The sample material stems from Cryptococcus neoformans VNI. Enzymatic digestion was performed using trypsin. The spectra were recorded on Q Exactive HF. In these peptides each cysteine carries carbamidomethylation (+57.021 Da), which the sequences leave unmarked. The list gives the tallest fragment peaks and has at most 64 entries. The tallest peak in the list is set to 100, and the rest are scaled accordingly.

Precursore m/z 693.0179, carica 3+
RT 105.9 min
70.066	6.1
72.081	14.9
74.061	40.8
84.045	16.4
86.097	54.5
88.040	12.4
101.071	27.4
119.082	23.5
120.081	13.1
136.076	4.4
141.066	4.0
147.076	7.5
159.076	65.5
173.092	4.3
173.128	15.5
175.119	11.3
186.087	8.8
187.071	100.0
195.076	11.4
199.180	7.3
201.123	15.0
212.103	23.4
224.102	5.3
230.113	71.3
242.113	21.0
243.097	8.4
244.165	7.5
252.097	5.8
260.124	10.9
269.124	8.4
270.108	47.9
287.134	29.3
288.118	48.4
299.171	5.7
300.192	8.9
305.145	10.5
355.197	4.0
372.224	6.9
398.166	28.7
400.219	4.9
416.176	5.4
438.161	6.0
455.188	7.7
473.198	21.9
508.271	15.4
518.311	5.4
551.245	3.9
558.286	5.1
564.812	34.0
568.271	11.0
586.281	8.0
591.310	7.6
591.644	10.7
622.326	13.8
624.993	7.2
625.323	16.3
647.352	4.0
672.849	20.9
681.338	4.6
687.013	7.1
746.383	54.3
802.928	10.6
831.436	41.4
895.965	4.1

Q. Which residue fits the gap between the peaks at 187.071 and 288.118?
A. Gap: 101.047 | Match: threonine (T) | Residue mass: 101.048

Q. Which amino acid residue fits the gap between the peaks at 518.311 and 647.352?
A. The separation is 129.041, consistent with glutamate (E) at residue mass 129.043.

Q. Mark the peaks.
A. 175.12 [y1], 518.31 [y4], 647.35 [y5], 508.27 [y8 2+], 564.81 [y9 2+], 622.33 [y10 2+], 672.85 [y11 2+], 746.38 [y12 2+], 802.93 [y13 2+], 831.44 [y14 2+], 187.07 [b2], 288.12 [b3], 416.18 [b4], 473.20 [b5], 586.28 [b6], 270.11 [b3-H2O], 398.17 [b4-H2O], 455.19 [b5-H2O], 568.27 [b6-H2O], 88.04 [a1], 159.08 [a2], 260.12 [a3], 558.29 [a6], 687.01 [precursor-H2O 3+], 173.09 [internal AT], 186.09 [internal QG], 212.10 [internal TQ-H2O], 230.11 [internal TQ], 269.12 [internal TQG-H2O], 287.13 [internal TQG], 299.17 [internal QGI], 400.22 [internal TQGI], 70.07 [P immonium], 72.08 [V immonium], 74.06 [T immonium], 84.05 [E-H2O immonium], 86.10 [L/I immonium], 101.07 [Q immonium], 120.08 [F immonium]

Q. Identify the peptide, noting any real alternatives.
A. DATQGIFTDIPRDELVMR
Assignment confidence: firm
Other possibilities: none

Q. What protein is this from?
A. Glucose-6-phosphate 1-dehydrogenase (CNAG_03245, J9VSV4), residues 362 to 379.

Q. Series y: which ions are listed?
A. y1, y4, y5, y8, y9, y10, y11, y12, y13 and y14.

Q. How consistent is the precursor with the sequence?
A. Compared with the calculated m/z (693.0176), the error amounts to +0.4 ppm.